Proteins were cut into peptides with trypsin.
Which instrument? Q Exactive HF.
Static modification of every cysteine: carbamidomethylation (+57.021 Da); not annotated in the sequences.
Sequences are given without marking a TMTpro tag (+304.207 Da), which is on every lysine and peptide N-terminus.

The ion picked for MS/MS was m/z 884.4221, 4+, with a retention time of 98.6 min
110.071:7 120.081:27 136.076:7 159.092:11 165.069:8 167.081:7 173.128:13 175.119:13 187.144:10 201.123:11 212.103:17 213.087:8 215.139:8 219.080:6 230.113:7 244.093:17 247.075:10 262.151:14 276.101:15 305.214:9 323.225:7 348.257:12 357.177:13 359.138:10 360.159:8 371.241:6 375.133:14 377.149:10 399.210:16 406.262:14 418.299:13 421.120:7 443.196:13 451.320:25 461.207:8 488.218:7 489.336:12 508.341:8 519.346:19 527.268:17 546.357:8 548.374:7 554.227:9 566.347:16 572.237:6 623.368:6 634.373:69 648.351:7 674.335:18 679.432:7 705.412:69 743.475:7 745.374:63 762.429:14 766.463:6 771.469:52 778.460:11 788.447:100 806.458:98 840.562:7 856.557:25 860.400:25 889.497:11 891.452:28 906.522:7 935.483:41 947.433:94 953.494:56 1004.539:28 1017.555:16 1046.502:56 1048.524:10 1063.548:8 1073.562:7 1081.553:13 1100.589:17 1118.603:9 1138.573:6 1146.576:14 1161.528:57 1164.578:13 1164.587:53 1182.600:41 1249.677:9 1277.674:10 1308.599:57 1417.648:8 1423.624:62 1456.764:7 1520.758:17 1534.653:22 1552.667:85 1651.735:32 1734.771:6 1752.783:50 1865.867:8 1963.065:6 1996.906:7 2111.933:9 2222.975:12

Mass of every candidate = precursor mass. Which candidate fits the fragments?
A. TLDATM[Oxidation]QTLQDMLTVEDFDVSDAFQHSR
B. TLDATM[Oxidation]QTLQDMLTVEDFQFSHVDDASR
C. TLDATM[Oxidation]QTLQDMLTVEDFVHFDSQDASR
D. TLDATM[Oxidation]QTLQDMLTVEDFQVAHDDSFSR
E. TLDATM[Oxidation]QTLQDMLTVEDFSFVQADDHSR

Answer: A
Matched fragment ions of the b and y series: 26 for A, 19 for B, 19 for C, 19 for D and 20 for E.

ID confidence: confident, 99%
Assignments: 110.071 -> imm H | 120.081 -> imm F | 173.128 -> int. TV-CO | 175.119 -> y1 | 187.144 -> int. TL-CO | 201.123 -> int. TV | 212.103 -> int. QT-H2O | 215.139 -> int. TL | 219.080 -> int. DM-CO | 230.113 -> int. QT | 244.093 -> int. QD | 247.075 -> int. DM | 262.151 -> y2 | 276.101 -> int. M[Oxidation]Q | 305.214 -> cleaved tag | 357.177 -> int. LQD | 359.138 -> int. TM[Oxidation]Q-H2O | 360.159 -> int. DML | 375.133 -> int. QDM | 377.149 -> int. TM[Oxidation]Q | 399.210 -> y3 | 406.262 -> b1 | 461.207 -> int. DMLT | 488.218 -> int. LQDM | 519.346 -> b2 | 527.268 -> y4 | 634.373 -> b3 | 674.335 -> y5 | 705.412 -> b4 | 745.374 -> y6 | 778.460 -> a5 | 788.447 -> b5-H2O | 806.458 -> b5 | 860.400 -> y7 | 889.497 -> b6-CH4SO | 935.483 -> b6-H2O | 947.433 -> y8 | 953.494 -> b6 | 1017.555 -> b7-CH4SO | 1046.502 -> y9 | 1063.548 -> b7-H2O | 1081.553 -> b7 | 1118.603 -> b8-CH4SO | 1161.528 -> y10 | 1164.587 -> b8-H2O | 1182.600 -> b8 | 1277.674 -> b9-H2O | 1308.599 -> y11 | 1423.624 -> y12 | 1520.758 -> b11-H2O | 1534.653 -> y13-H2O | 1552.667 -> y13 | 1651.735 -> y14 | 1734.771 -> y15-H2O | 1752.783 -> y15 | 1865.867 -> y16 | 1996.906 -> y17 | 2111.933 -> y18 | 2222.975 -> y19-NH3